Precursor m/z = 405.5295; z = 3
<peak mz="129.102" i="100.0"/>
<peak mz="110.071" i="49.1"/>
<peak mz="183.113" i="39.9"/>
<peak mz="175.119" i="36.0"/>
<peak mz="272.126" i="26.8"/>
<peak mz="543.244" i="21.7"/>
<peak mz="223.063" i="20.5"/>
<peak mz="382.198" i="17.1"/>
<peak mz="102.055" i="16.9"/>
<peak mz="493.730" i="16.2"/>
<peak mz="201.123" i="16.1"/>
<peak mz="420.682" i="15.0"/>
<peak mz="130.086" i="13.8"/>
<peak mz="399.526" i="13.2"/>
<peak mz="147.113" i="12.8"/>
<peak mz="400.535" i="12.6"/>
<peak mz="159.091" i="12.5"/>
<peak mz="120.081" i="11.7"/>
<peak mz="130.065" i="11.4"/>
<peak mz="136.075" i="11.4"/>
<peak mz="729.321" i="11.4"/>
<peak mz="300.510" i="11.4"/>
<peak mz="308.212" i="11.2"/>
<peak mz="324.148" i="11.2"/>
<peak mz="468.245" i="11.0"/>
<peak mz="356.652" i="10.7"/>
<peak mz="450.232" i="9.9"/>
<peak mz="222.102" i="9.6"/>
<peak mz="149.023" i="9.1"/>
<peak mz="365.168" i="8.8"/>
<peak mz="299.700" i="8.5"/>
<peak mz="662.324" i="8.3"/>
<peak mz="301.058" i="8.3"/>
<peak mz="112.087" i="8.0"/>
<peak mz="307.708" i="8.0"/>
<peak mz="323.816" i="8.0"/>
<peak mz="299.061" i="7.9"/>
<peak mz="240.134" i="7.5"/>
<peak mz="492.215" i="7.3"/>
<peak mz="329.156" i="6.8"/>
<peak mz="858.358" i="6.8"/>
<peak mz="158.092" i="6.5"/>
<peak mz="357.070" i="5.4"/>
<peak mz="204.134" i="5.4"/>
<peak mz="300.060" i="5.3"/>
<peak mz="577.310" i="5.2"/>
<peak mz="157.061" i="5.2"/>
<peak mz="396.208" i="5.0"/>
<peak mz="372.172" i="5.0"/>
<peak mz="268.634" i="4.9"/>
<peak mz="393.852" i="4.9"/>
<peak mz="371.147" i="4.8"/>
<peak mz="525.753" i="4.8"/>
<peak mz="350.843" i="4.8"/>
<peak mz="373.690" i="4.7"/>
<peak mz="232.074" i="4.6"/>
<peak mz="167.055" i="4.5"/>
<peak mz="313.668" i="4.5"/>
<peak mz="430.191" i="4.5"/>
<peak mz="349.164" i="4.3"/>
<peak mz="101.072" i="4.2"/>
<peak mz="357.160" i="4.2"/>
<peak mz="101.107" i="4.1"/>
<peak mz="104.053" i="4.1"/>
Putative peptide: EVKEWHGC[+71.0371]R
How sure: highly likely, 90%
Calculated monoisotopic mass: 1213.5662 Da; Precursor error: +0.4 ppm; Intensity explained: 38%; Bonds covered: 6 of 8; From protein: ATP-dependent RNA helicase DDX1 (DDX1, Q92499); Position in protein: 115-123; Stretches of unproven order: E1-V2, H6-G7
Peak annotations: 110.071 (Imm-H), 175.119 (y1), 272.126 (y4^2), 543.244 (y4), 102.055 (a1), 493.730 (y7^2), 201.123 (a2), 420.682 (y6-18^2), 399.526 (prec-18^3), 159.091 (Imm-W), 729.321 (y5), 468.245 (b4-18), 356.652 (y5-17^2), 365.168 (y5^2), 112.087 (Imm-R-17), 858.358 (y6), 158.092 (y1-17), 349.164 (y2), 101.107 (Imm-K)

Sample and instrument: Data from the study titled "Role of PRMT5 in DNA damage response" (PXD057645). Sample from Homo sapiens. Conditions of this sample: treatment: untreated. enzyme=trypsin. The peptide ions were fragmented by HCD; the mass spectrometer was Orbitrap Exploris 240.